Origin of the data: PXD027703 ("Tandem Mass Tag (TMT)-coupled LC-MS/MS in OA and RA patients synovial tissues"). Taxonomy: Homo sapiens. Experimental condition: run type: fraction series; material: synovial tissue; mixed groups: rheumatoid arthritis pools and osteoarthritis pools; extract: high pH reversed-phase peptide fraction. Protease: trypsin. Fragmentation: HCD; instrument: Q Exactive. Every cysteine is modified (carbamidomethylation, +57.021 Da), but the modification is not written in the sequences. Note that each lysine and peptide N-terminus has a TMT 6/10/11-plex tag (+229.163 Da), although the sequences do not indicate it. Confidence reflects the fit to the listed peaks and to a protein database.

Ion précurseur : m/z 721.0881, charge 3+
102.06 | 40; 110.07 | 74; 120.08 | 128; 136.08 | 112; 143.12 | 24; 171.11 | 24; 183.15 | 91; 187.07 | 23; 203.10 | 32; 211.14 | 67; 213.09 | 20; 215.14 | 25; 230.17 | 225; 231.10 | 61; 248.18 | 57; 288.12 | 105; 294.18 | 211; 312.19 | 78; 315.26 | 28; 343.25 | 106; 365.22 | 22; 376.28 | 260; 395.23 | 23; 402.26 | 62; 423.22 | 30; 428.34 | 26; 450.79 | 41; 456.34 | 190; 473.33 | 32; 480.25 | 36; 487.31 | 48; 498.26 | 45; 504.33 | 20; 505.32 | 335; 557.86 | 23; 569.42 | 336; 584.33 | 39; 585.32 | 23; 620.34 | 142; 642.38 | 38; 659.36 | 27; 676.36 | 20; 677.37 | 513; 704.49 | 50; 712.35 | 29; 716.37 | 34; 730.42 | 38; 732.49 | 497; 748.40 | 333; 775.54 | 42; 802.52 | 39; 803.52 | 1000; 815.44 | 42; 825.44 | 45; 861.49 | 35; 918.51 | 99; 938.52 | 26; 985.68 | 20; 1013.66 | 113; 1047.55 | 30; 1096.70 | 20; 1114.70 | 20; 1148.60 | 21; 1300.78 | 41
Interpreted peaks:
  803.52 b5
  677.37 y4
  732.49 b4
  569.42 b3
  505.32 y2
  748.40 y5
  376.28 y1
  230.17 tag ion
  294.18 internal PLT-H2O
  456.34 b2
  620.34 y3
  1013.66 b7
  136.08 imm(Y)
  343.25 b1
  288.12 internal TEG
  918.51 y7
  183.15 internal PL-CO
  312.19 internal PLT
  211.14 internal PL
  231.10 internal TE
  704.49 a4
  487.31 y2-H2O
  498.26 internal PLTEG
  1300.78 b10
  102.06 imm(E)
  861.49 y6
  203.10 internal TE-CO
  1047.55 y8
  315.26 a1
  659.36 y4-H2O
  428.34 a2
  215.14 internal LT
  171.11 internal GL
  143.12 internal GL-CO
  187.07 internal EG
  1148.60 y9
  1096.70 b8-H2O
  1114.70 b8
  213.09 internal TE-H2O
Match: LILYAPLTEGLAGDEK
How sure: 99%
Formula: C94[13C]8H167N19[15N]2O29; Error: -1.1 ppm; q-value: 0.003; Protein: Collagen alpha-1(XIV) chain (COL14A1, Q05707); Residues: 473-488; Neutral mass: 2160.242 Da; Cleavage: one end was not made by the enzyme; Residues whose order the peaks leave open: P6-L7